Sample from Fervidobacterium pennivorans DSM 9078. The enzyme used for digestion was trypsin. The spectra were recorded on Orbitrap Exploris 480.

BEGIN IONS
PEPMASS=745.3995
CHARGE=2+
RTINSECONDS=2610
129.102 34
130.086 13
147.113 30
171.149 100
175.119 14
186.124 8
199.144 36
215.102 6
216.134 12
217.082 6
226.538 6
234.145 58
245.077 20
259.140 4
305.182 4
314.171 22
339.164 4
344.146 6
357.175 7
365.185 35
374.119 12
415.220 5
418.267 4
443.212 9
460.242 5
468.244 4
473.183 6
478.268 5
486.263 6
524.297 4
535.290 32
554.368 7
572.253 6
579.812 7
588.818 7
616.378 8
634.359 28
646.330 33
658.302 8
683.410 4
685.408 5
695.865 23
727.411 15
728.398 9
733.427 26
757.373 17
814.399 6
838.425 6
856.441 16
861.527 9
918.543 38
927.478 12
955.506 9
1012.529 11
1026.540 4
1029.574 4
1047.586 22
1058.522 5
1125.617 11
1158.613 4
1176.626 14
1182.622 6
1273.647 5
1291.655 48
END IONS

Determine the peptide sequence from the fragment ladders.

For precursor m/z 745.3995 and charge 2+: neutral mass 1488.784 Da.

Reading the y ions from the C-terminus, with water plus a proton (19.018) as the start:
y1 147.113: +128.095 = K
y2 234.145: +87.032 = S
y3 365.185: +131.040 = M
y4 478.268: +113.083 = L/I
y5 535.290: +57.022 = G
y6 634.359: +99.069 = V
y7 733.427: +99.068 = V
y8 861.527: +128.100 = K
y9 918.543: +57.016 = G
y10 1047.586: +129.043 = E
y11 1176.626: +129.040 = E
y12 1291.655: +115.029 = D
Taking the last y ion from MH+ leaves 198.14 = tentatively V + V

b series, N-terminal residue first, counted from a proton (1.007):
b2 199.144: +198.137 = tentatively V + V
b3 314.171: +115.027 = D
b4 443.212: +129.041 = E
b5 572.253: +129.041 = E
b7 757.373: +185.120 = a gap, perhaps G + K
b8 856.441: +99.068 = V
b9 955.506: +99.065 = V
b10 1012.529: +57.023 = G
b11 1125.617: +113.088 = L/I
Remaining mass between the last b ion and MH+ - H2O: 346.16 = an unresolved gap

Partial sequence: <gap 198.137>DEEGKVVGLMSK. Leu and Ile weigh the same, so both are written L.

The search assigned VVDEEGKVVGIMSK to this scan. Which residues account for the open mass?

Gap 198.137 -> VV (198.137)
Whole peptide: calculated 1488.786 Da, measured 1488.784.

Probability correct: 0.99
Interpreted peaks: 129.102: y1-H2O | 130.086: y1-NH3 | 147.113: y1 | 171.149: a2 | 186.124: int(GK) | 199.144: b2 | 215.102: int(VD) | 216.134: y2-H2O | 217.082: int(DE-CO) | 234.145: y2 | 245.077: int(DE) | 314.171: b3 | 344.146: int(VDE) | 365.185: y3 | 374.119: int(DEE) | 415.220: a4 | 443.212: b4 | 478.268: y4 | 524.297: y10++ | 535.290: y5 | 572.253: b5 | 579.812: y11-H2O++ | 588.818: y11++ | 634.359: y6 | 646.330: y12++ | 695.865: y13++ | 733.427: y7 | 757.373: b7 | 838.425: b8-H2O | 856.441: b8 | 861.527: y8 | 918.543: y9 | 955.506: b9 | 1012.529: b10 | 1029.574: y10-H2O | 1047.586: y10 | 1125.617: b11 | 1158.613: y11-H2O | 1176.626: y11 | 1273.647: y12-H2O | 1291.655: y12